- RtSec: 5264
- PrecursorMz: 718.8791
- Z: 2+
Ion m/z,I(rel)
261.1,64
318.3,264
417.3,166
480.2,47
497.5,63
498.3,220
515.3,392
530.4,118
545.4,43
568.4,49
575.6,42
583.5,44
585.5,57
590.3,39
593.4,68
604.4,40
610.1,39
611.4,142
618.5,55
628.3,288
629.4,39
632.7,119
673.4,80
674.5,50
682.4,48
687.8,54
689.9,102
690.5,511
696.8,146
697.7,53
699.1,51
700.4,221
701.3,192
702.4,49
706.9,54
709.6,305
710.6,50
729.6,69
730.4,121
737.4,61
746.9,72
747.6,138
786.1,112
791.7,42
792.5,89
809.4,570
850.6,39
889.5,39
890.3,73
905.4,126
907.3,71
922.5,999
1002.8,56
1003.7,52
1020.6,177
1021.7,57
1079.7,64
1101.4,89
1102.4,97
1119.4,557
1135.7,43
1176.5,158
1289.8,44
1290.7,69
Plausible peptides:
1. GDENVILC(+57.02)IVGNK(+6.02) - secure, 99%
Monoisotopic mass: 1435.7436 Da
Matched intensity: 42%
Bonds covered: 4 of 12
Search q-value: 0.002
From protein: GTP-binding protein YPT6 (YPT6, Q99260)
Observed mass: 1435.744 Da
Order not shown by the fragments: D2-E3, N4-V5, L7-K13
Peak annotations: b5-NH3 498.3, b5 515.3, y10++ 568.4, b6 628.3, b6 isotope 629.4, y12++ 690.5, p-H2O++ 709.6, y7-NH3 792.5, y7 809.4, y8 922.5, y10 1135.7

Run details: Species sampled: Saccharomyces cerevisiae. Sample details: run type: fraction series; material: daughter cells; time: one synchronized cell cycle from virgin G1 cells; fraction: 3. The proteins were cleaved with trypsin. Spectra were acquired on LTQ Orbitrap. The fragment scans are low resolution (about ±0.5 m/z).